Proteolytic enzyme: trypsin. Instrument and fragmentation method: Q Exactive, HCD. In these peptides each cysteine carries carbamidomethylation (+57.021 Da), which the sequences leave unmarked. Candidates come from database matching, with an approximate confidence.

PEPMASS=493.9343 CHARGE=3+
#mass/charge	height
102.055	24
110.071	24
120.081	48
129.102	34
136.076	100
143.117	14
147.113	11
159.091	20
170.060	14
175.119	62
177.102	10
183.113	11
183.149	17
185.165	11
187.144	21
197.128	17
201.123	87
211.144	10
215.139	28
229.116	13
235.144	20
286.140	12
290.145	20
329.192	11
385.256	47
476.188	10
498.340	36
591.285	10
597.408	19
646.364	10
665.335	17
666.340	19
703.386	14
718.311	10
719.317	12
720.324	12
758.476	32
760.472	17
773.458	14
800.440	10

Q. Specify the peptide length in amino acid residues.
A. Number of residues: 12.

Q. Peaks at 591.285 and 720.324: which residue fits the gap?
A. Between the peaks lies a gap of 129.039, matching glutamate (E), for which the residue mass is 129.043.

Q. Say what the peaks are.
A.
175.119	y1 +R
385.256	y3 +PI
498.340	y4 +L
597.408	y5 +V
760.472	y6 +Y
591.285	b5
720.324	b6 +E
102.055	immonium E
110.071	immonium H
136.076	immonium Y

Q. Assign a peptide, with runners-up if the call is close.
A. PHENLEYVLPIR (secure)

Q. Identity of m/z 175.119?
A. For m/z 175.119, the assignment is y1: the last residue (R), charge 1+.

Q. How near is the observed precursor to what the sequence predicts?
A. Computed m/z 493.9367, giving -4.8 ppm error.

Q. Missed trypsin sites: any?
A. There are none.